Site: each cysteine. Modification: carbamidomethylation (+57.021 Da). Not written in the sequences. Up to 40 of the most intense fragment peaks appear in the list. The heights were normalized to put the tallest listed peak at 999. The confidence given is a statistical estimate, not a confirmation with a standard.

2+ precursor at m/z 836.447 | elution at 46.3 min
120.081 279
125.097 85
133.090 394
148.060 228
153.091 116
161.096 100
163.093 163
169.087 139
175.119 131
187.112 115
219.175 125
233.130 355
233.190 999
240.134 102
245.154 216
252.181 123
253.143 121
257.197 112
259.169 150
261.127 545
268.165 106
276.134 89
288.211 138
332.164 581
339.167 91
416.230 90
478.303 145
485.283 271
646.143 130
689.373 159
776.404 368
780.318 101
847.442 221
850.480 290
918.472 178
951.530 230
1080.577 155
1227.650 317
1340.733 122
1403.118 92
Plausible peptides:
  M[+15.9949]LALFETPAGFALFK - 99%
Chemical formula: C81H122N16O20S
Share of listed intensity explained: 38%
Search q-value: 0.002
Order taken from the database: M1-L2, P8-F11, A12-K15
Marked peaks: 120.081 Imm-F, 233.130 a2, 261.127 b2, 268.165 b3-CH4SO, 276.134 internal-AGF, 332.164 b3, 478.303 y4, 850.480 y8, 951.530 y9, 1080.577 y10, 1227.650 y11, 1340.733 y12

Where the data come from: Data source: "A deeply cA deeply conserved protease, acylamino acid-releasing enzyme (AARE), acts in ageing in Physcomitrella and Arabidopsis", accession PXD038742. The sample: organism: Physcomitrella patens. Enzyme used for proteolysis: trypsin. Instrument used: Q Exactive.